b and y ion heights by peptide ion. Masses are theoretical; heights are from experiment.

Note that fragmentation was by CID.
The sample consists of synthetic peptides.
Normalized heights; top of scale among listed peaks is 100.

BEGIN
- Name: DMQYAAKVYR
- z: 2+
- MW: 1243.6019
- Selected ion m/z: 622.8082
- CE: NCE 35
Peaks
  175.119;1% y1
  247.075;9% b2
  318.695;1% y5^2+
  338.182;14% y2
  354.214;2% y6^2+
  375.133;16% b3
  435.745;11% y7^2+
  437.251;24% y3
  454.221;1% b8^2+
  499.775;15% y8^2+
  535.752;1% b9^2+
  538.197;11% b4
  565.295;100% y9^2+
  565.346;100% y4
  609.234;8% b5
  636.383;45% y5
  680.271;7% b6
  707.420;73% y6
  808.366;1% b7
  870.483;75% y7
  907.434;8% b8
  998.542;16% y8
  1070.498;5% b9
  1129.582;1% y9
END

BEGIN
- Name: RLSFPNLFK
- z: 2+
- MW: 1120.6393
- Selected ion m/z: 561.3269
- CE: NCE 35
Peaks
  252.650;1% b4^2+
  261.158;1% y4^2+
  270.192;1% b2
  294.181;32% y2
  301.176;2% b5^2+
  309.684;1% y5^2+
  357.224;3% b3
  358.198;6% b6^2+
  383.218;1% y6^2+
  407.265;9% y3
  414.740;14% b7^2+
  488.274;3% b8^2+
  504.293;33% b4
  521.308;3% y4
  601.346;4% b5
  618.361;15% y5
  715.389;65% b6
  765.429;2% y6
  828.473;100% b7
  852.461;4% y7
  965.545;6% y8
  975.541;65% b8
END

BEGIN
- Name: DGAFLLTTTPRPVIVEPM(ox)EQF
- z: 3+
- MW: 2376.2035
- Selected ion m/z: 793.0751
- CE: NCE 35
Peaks
  244.093;3% b3
  294.145;5% y2
  391.161;8% b4
  423.187;2% y3
  504.245;16% b5
  570.223;3% y4
  617.329;24% b6
  635.843;6% b12^2+
  667.276;58% y5
  680.850;9% y11^2+
  685.377;18% b13^2+
  718.377;21% b7
  729.376;41% y12^2+
  741.919;16% b14^2+
  779.900;22% y13^2+
  796.318;2% y6
  819.425;13% b8
  830.424;23% y14^2+
  855.975;100% b16^2+
  880.948;50% y15^2+
  895.387;16% y7
  904.501;7% b17^2+
  920.472;26% b9
  937.490;40% y16^2+
  978.019;19% b18^2+
  994.032;22% y17^2+
  1008.471;11% y8
  1017.525;4% b10
  1042.540;34% b19^2+
  1067.566;12% y18^2+
  1106.570;64% b20^2+
  1107.539;53% y9
  1131.596;1% y20^2+
  1173.626;4% b11
  1204.592;4% y10
  1270.679;1% b12
  1360.693;1% y11
  1369.747;1% b13
  1457.746;1% y12
  1482.832;3% b14
  1558.793;1% y13
  1581.900;2% b15
  1710.943;4% b16
END

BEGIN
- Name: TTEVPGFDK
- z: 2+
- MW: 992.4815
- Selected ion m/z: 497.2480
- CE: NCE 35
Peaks
  147.113;2% y1
  203.103;24% b2
  262.140;5% y2
  282.145;4% y5^2+
  331.679;1% y6^2+
  332.145;19% b3
  396.200;3% y7^2+
  431.214;48% b4
  446.724;7% y8^2+
  466.230;47% y4
  528.266;2% b5
  563.282;100% y5
  585.288;1% b6
  662.351;29% y6
  732.356;10% b7
  791.393;91% y7
  847.383;4% b8
  892.441;1% y8
END

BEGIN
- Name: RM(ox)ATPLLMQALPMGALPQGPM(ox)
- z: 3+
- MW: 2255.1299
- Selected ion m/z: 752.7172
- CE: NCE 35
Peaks
  263.106;26% y2
  304.144;3% b2
  320.127;5% y3
  375.181;4% b3
  400.228;3% b7^2+
  448.186;1% y4
  465.749;10% b8^2+
  476.229;4% b4
  529.778;13% b9^2+
  545.239;45% y5
  565.296;62% b10^2+
  573.281;4% b5
  621.839;42% b11^2+
  658.323;19% y6
  670.365;55% b12^2+
  686.365;37% b6
  729.360;22% y7
  764.396;1% b14^2+
  786.381;10% y8
  799.449;24% b7
  799.914;24% b15^2+
  856.456;41% b16^2+
  917.422;8% y9
  930.490;8% b8
  969.012;9% b18^2+
  997.523;52% b19^2+
  1014.475;76% y10
  1058.549;1% b9
  1127.559;8% y11
  1129.586;4% b10
  1198.596;8% y12
  1242.670;15% b11
  1326.654;4% y13
  1339.723;100% b12
END

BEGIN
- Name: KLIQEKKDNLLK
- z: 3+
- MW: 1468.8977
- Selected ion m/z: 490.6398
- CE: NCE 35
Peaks
  147.113;4% y1
  187.144;25% y3^2+
  242.168;3% b4^2+
  242.186;3% b2
  244.166;1% y4^2+
  260.197;3% y2
  306.689;1% b5^2+
  355.270;2% b3
  365.727;6% y6^2+
  373.281;2% y3
  429.774;32% y7^2+
  434.784;3% b7^2+
  483.329;2% b4
  487.324;1% y4
  549.319;5% b9^2+
  558.325;4% y9^2+
  602.351;8% y5
  605.861;11% b10^2+
  612.372;9% b5
  614.867;34% y10^2+
  662.403;36% b11^2+
  671.409;100% y11^2+
  730.446;6% y6
  740.466;4% b6
  858.541;1% y7
  868.561;1% b7
  987.583;1% y8
  1097.631;1% b9
  1115.642;1% y9
END

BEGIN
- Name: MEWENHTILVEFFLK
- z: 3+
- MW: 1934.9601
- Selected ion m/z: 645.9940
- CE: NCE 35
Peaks
  260.197;1% y2
  261.090;9% b2
  342.192;1% y5^2+
  391.726;2% y6^2+
  407.265;1% y3
  414.161;1% b6^2+
  447.170;2% b3
  448.268;4% y7^2+
  464.685;4% b7^2+
  504.810;1% y8^2+
  521.227;6% b8^2+
  554.334;5% y4
  555.334;2% y9^2+
  576.212;1% b4
  577.769;4% b9^2+
  623.863;2% y10^2+
  627.303;2% b10^2+
  680.885;5% y11^2+
  683.376;10% y5
  690.255;1% b5
  691.824;2% b11^2+
  745.406;8% y12^2+
  765.358;1% b12^2+
  782.445;13% y6
  827.314;1% b6
  838.446;100% y13^2+
  838.893;100% b13^2+
  895.435;23% b14^2+
  895.529;23% y7
  902.967;24% y14^2+
  928.362;2% b7
  1008.613;2% y8
  1041.446;4% b8
  1109.661;1% y9
  1154.530;2% b9
  1246.719;1% y10
  1253.598;1% b10
  1360.762;1% y11
  1382.641;1% b11
  1489.805;1% y12
  1529.709;1% b12
END

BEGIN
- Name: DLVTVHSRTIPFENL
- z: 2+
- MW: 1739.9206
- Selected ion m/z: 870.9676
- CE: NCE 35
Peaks
  246.145;1% y2
  328.187;1% b3
  375.187;3% y3
  429.234;2% b4
  454.751;1% b8^2+
  495.274;1% y8^2+
  505.275;2% b9^2+
  522.256;2% y4
  528.303;1% b5
  561.817;3% b10^2+
  607.320;1% y10^2+
  610.343;1% b11^2+
  619.309;60% y5
  656.854;1% y11^2+
  665.362;5% b6
  683.878;4% b12^2+
  707.378;5% y12^2+
  732.393;8% y6
  748.399;23% b13^2+
  752.394;3% b7
  756.912;3% y13^2+
  805.420;32% b14^2+
  813.454;7% y14^2+
  833.440;1% y7
  908.495;3% b8
  989.541;3% y8
  1009.543;4% b9
  1076.573;10% y9
  1122.627;100% b10
  1213.632;17% y10
  1219.679;3% b11
  1312.701;3% y11
  1366.748;2% b12
  1413.749;3% y12
  1495.790;1% b13
  1512.817;1% y13
  1609.833;1% b14
END